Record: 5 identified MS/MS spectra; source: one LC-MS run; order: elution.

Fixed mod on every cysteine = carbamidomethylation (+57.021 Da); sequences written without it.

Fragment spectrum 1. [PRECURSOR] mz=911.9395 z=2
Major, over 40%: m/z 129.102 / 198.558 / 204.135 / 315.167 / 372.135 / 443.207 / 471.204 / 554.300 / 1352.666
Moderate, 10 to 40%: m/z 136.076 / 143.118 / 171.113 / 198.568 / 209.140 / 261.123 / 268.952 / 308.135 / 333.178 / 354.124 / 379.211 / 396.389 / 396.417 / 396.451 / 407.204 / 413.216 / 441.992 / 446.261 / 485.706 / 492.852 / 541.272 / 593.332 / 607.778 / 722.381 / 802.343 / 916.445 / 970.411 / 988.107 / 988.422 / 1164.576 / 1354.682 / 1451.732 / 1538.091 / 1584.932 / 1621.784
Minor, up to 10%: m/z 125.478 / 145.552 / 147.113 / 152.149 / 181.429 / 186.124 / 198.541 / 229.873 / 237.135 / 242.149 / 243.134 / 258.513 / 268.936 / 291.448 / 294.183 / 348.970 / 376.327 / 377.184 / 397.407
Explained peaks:
  147.11 y(1)+ +K
  204.14 y(2)+ +G
  333.18 y(3)+ +E
  446.26 y(4)+ +L
  593.33 y(5)+ +F
  722.38 y(6)+ +E
  1352.67 y(14)+
  1451.73 y(15)+ +V
  372.14 b(3)+ +M(ox)SH
  471.20 b(4)+ +V
  988.42 b(11)+
  129.10 y(1)-H2O+
  186.12 y(2)-H2O+
  315.17 y(3)-H2O+
  308.14 b(3)-CH4SO+
  354.12 b(3)-H2O+
  407.20 b(4)-CH4SO+
  970.41 b(11)-H2O+
  485.71 b(11)-H2O++
  443.21 a(4)+
Matches:
- M(ox)SHVSTGGGASLEFLEGK | very strong
Elemental formula: C77H123N21O28S
Bonds covered: 9 of 17

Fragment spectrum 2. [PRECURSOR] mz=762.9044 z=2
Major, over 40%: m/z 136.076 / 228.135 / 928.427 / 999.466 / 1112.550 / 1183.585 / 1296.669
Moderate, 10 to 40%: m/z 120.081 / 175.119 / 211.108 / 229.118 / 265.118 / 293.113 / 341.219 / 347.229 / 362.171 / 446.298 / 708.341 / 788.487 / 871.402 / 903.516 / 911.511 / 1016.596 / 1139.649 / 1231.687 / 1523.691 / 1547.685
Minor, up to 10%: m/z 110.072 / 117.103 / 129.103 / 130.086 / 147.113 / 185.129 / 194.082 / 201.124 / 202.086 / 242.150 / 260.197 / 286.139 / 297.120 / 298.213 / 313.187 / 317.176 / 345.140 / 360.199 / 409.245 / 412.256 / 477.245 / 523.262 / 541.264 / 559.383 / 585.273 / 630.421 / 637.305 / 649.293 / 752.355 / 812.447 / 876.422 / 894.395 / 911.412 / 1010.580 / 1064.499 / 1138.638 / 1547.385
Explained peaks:
  175.12 y(1)+ +R
  360.20 y(3)+ +QG
  523.26 y(4)+ +Y
  637.31 y(5)+ +N
  708.34 y(6)+ +A
  871.40 y(7)+ +Y
  928.43 y(8)+ +G
  999.47 y(9)+ +A
  1112.55 y(10)+ +L
  1183.59 y(11)+ +A
  1296.67 y(12)+ +I
  228.14 b(2)+ +VQ
  341.22 b(3)+ +I
  412.26 b(4)+ +A
  211.11 b(2)-NH3+
  185.13 internal IA
  242.15 internal QI
  298.21 internal IAL
  313.19 internal QIA
  136.08 immonium Y
Matches:
- VQIALAGYANYQGR picked at isotope +1 | strong
Elemental formula: C68H106N20O20
Bonds covered: 11 of 13

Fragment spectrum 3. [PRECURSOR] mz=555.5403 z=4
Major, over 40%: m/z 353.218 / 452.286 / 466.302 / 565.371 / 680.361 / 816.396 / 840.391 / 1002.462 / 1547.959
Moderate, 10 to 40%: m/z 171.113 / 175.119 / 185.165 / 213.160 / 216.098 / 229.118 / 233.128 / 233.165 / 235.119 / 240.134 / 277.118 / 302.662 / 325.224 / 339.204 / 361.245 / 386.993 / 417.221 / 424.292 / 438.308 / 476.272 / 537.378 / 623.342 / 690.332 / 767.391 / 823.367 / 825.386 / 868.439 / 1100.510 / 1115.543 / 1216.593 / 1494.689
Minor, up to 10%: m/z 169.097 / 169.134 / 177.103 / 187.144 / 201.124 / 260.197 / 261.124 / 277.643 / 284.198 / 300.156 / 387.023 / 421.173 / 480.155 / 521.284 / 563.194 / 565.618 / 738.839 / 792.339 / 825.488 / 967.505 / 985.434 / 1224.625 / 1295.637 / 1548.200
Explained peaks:
  175.12 y(1)+ +R
  417.22 y(4)+ +GAN
  277.64 y(5)++ +H
  767.39 y(8)+ +GGV
  868.44 y(9)+ +T
  967.51 y(10)+ +V
  1295.64 y(14)+
  565.62 y(17)+++ +HVY
  216.10 b(3)+ +SGA
Matches:
- SGAVIPHVYAAGEVTGGVHGANR | strong
- VIAVEVLDYTLGEPDESGRR picked at isotope +1 | very weak
Elemental formula: C96H151N31O30
Bonds covered: 9 of 22
Probably mixed in: VPAALIPYCGFDTIK (3+), giving y(2)+ 260.20, b(4)+ 339.20, y(3)+ 361.25, b(5)+ 452.29, y(4)+ 476.27, b(6)+ 565.37, y(5)+ 623.34, y(6)+ 680.36, b(8)+ 825.49, y(7)+ 840.39, y(9)+ 1100.51

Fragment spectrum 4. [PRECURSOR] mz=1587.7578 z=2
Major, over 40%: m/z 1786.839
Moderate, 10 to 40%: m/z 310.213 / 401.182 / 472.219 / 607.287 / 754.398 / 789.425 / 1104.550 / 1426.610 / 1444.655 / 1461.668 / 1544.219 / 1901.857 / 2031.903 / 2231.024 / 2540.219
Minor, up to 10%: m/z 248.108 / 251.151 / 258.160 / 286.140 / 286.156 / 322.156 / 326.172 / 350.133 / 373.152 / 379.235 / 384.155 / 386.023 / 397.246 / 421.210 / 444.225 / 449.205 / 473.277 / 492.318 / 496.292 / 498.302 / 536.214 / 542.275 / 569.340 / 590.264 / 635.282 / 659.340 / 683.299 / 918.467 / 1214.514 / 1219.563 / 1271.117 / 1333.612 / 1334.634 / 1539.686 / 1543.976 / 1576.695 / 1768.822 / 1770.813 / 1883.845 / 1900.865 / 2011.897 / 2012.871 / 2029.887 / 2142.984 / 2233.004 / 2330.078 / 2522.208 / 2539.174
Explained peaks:
  498.30 y(4)+
  569.34 y(5)+ +A
  789.43 y(7)+ +GY
  918.47 y(8)+ +E
  1104.55 y(9)+ +W
  1219.56 y(10)+ +D
  1333.61 y(11)+ +N
  1461.67 y(12)+ +Q
  1576.70 y(13)+ +D
  1786.84 y(15)+ +PL
  1901.86 y(16)+ +D
  2231.02 y(19)+ +SIE
  2330.08 y(20)+ +V
  2540.22 y(22)+ +PI
  286.16 b(2)+ +WV
  401.18 b(3)+ +D
  472.22 b(4)+ +A
  635.28 b(5)+ +Y
  1444.66 y(12)-NH3+
  1768.82 y(15)-H2O+
  1883.85 y(16)-H2O+
  2012.87 y(17)-H2O+
  2522.21 y(22)-H2O+
  258.16 a(2)+
  444.23 a(4)+
  607.29 a(5)+
  251.15 internal HI
  286.14 internal VDA
  310.21 internal PIV
  326.17 internal DPL
  350.13 internal DAY
  373.15 internal WEG
  397.25 internal PIVS
  449.21 internal VDAY
  473.28 internal YPIV
  536.21 internal WEGY
  683.30 internal PLDQND
Matches:
- WVDAYPIVSIEDPLDQNDWEGYAHITK | very strong
Elemental formula: C146H208N34O46
Bonds covered: 17 of 26

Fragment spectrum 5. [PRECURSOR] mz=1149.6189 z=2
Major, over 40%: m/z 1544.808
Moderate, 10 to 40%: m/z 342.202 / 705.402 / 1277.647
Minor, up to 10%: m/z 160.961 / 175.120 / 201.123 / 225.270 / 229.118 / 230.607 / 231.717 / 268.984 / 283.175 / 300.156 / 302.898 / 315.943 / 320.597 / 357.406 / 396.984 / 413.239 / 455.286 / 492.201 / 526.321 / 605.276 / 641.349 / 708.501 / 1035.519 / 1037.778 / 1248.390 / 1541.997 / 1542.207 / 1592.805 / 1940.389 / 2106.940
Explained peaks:
  175.12 y(1)+ +R
  705.40 y(7)+
  1035.52 y(11)+
  1277.65 y(13)+ +IE
  1544.81 y(16)+ +PGI
  229.12 b(2)+ +DI
  342.20 b(3)+ +I
  455.29 b(4)+ +L
  526.32 b(5)+ +A
  641.35 b(6)+ +D
  201.12 a(2)+
  300.16 internal LAD
  413.24 internal ILAD
Matches:
- DIILADIPGIIEGASDGVGLGFR | strong
Elemental formula: C103H168N26O33
Bonds covered: 10 of 22

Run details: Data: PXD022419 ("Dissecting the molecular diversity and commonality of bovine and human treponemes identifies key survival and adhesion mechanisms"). The sample: organism: Treponema phagedenis; material: cell pellet. Enzymatic digestion was performed using trypsin. The instrument was Q Exactive.